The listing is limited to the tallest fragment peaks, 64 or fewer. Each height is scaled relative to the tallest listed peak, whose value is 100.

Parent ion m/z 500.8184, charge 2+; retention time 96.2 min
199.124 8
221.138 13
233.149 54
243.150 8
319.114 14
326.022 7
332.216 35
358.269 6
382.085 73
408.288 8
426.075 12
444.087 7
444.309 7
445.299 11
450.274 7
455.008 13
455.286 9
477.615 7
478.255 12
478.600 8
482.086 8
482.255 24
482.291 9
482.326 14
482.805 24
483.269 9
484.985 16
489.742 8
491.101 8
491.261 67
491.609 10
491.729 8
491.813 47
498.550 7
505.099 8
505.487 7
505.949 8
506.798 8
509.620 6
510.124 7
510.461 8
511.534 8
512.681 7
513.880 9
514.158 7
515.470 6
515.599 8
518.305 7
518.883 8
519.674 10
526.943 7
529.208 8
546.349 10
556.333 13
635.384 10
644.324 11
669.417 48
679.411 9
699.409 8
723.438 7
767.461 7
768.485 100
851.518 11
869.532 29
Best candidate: VLIETLVTL [almost certain]
Monoisotopic mass: 999.6216 Da; Precursor error: +0.6 ppm; Matched intensity: 38%; Backbone bonds with an ion: 5 of 8; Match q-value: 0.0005; Neutral mass: 999.622 Da
Fragment annotation:
199.124 8 unknown
221.138 13 unknown
233.149 54 y2+
243.150 8 unknown
319.114 14 unknown
326.022 7 unknown
332.216 35 y3+
358.269 6 unknown
382.085 73 unknown
408.288 8 unknown
426.075 12 unknown
444.087 7 unknown
444.309 7 unknown
445.299 11 y4+
450.274 7 unknown
455.008 13 unknown
455.286 9 b4+
477.615 7 unknown
478.255 12 unknown
478.600 8 unknown
482.086 8 unknown
482.255 24 unknown
482.291 9 unknown
482.326 14 unknown
482.805 24 unknown
483.269 9 unknown
484.985 16 unknown
489.742 8 unknown
491.101 8 unknown
491.261 67 unknown
491.609 10 unknown
491.729 8 unknown
491.813 47 prec-H2O++
498.550 7 unknown
505.099 8 unknown
505.487 7 unknown
505.949 8 unknown
506.798 8 unknown
509.620 6 unknown
510.124 7 unknown
510.461 8 unknown
511.534 8 unknown
512.681 7 unknown
513.880 9 unknown
514.158 7 unknown
515.470 6 unknown
515.599 8 unknown
518.305 7 unknown
518.883 8 unknown
519.674 10 unknown
526.943 7 unknown
529.208 8 unknown
546.349 10 y5+
556.333 13 b5+
635.384 10 unknown
644.324 11 unknown
669.417 48 b6+
679.411 9 unknown
699.409 8 unknown
723.438 7 unknown
767.461 7 unknown
768.485 100 b7+
851.518 11 b8-H2O+
869.532 29 b8+

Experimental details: In terms of species, the sample is from Homo sapiens. The sample: material: tumor tissue; clinical group: clear cell renal cell carcinoma; extract: HLA class I peptides (W6/32 immunoprecipitation). Enzyme field: none; sample not digested. These are CID spectra acquired on LTQ Orbitrap.